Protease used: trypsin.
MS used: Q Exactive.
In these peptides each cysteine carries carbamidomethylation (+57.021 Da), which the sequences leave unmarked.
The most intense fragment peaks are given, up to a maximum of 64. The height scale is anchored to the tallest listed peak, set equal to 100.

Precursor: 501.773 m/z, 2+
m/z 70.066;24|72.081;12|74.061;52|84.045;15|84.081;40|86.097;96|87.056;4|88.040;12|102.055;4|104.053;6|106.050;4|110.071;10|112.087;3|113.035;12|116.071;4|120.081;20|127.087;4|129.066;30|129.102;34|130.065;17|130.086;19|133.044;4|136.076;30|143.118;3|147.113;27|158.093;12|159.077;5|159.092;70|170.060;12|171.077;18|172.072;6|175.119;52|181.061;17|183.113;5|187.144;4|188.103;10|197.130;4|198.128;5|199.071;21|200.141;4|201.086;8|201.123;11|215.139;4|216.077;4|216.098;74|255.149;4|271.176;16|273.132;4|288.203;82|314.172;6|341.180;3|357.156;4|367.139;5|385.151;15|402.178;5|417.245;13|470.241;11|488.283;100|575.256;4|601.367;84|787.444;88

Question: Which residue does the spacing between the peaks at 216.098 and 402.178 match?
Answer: The gap amounts to 186.080; the matching residue is tryptophan (W) at residue mass 186.079.

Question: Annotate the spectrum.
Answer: 175.119 y1 | 288.203 y2 | 417.245 y3 | 488.283 y4 | 601.367 y5 | 787.444 y6 | 216.098 b2 | 402.178 b3 | 158.093 y1-NH3 | 271.176 y2-NH3 | 199.071 b2-NH3 | 385.151 b3-NH3 | 74.061 a1 | 188.103 a2 | 201.086 int(AE) | 314.172 int(LAE) | 84.045 imm. E-H2O | 86.097 imm. L/I | 87.056 imm. N | 102.055 imm. E | 112.087 imm. R-NH3 | 159.092 imm. W

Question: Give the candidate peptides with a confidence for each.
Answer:
- TNWLAEIR (high)